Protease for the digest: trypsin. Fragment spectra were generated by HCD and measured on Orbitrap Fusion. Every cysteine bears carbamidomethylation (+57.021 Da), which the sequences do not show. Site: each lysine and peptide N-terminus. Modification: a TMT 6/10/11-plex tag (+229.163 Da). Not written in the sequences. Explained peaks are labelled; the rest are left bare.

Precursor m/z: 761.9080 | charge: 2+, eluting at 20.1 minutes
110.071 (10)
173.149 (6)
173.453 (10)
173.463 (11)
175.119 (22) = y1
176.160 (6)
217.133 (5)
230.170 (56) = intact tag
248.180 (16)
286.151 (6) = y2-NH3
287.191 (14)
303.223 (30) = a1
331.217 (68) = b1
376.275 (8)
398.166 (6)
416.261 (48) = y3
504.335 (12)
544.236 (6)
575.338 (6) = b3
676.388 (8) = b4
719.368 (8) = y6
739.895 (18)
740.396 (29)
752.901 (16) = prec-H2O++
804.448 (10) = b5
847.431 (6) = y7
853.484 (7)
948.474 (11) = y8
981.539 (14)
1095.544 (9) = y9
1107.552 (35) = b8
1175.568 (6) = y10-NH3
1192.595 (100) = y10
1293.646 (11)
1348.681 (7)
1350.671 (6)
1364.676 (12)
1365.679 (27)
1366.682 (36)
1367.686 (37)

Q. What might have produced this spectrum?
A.
1) TPFTQTSDLQR: 99%